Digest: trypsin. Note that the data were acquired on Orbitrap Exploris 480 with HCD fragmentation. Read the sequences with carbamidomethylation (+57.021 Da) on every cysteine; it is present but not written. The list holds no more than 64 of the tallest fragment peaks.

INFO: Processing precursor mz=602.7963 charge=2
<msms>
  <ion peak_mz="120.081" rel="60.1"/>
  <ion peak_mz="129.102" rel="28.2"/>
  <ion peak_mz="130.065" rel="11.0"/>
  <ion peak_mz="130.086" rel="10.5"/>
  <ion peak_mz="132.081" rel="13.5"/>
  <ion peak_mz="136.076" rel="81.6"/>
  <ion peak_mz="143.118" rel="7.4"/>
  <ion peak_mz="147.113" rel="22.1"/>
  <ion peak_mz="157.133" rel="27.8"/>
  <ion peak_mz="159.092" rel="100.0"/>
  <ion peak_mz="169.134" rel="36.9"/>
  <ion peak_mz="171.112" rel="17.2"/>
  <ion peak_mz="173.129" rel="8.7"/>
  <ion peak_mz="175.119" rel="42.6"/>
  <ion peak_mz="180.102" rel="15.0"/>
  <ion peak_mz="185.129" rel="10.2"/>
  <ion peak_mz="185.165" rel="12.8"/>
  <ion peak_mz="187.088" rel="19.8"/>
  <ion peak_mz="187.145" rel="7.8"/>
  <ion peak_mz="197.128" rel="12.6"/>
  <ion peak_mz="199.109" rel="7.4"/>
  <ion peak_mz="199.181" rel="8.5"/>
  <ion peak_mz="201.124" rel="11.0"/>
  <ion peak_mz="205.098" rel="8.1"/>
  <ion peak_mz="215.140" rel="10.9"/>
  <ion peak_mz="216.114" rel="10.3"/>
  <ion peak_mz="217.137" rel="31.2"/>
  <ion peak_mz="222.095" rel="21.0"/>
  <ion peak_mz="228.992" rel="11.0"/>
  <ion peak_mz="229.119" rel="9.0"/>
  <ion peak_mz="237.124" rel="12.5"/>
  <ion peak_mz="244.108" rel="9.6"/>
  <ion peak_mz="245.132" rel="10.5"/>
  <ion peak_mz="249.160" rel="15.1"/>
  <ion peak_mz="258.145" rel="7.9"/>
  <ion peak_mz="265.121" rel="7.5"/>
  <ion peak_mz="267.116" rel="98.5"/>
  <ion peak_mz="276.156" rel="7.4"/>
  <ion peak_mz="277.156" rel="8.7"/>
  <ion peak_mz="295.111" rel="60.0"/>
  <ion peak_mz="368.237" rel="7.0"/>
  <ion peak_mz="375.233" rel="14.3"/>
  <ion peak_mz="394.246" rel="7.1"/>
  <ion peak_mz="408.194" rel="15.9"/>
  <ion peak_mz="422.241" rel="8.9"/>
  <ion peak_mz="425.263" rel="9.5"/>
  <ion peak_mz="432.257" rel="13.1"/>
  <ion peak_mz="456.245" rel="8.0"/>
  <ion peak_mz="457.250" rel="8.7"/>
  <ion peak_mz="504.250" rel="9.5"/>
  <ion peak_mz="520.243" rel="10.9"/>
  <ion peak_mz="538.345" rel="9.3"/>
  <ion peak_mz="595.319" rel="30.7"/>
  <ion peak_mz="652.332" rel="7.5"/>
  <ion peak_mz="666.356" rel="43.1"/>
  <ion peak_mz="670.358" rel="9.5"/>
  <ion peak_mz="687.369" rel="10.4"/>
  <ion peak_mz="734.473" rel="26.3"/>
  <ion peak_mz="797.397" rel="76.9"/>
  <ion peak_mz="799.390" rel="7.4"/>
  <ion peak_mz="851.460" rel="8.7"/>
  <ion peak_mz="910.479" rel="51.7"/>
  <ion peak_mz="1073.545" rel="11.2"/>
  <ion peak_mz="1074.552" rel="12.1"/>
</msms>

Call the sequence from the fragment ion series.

In neutral form, the 2+ precursor at m/z 602.7963 has a mass of 1203.578 Da.

Take water plus a proton (19.018) as the start and read the y series from the C-terminus:
y1 175.119: +156.101 = R
y3 375.233: +200.114 = a mass that would fit L/I + S, or T + V
y4 432.257: +57.024 = G
y5 595.319: +163.062 = Y
y6 666.356: +71.037 = A
y7 797.397: +131.041 = M
y8 910.479: +113.082 = L/I
y9 1073.545: +163.066 = Y
What is left from the last y ion to MH+: 131.04 = M

The b series goes from the N-terminus, and its starting value is a proton (1.007):
b2 295.111: +294.104 = a mass that would fit F + M(+15.99), or M + Y
b3 408.194: +113.083 = L/I

That gives MYLMAYG[200.114]R; these steps do not settle the rest. Mass does not tell L from I, so L stands for either.

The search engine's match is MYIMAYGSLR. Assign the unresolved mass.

200.114 = SL (calculated 200.116)
Calculated mass 1203.578 Da; observed 1203.578 Da.

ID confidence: 99%
Explained peaks: 136.076 (imm. Y), 173.129 (int. SL-CO), 175.119 (y1), 201.124 (int. SL), 217.137 (int. IM-CO), 245.132 (int. IM), 249.160 (int. YI-CO), 258.145 (int. GSL), 267.116 (a2), 277.156 (int. YI), 295.111 (b2), 375.233 (y3), 408.194 (b3), 432.257 (y4), 595.319 (y5), 666.356 (y6), 797.397 (y7), 910.479 (y8), 1073.545 (y9), 1074.552 (y9 13C)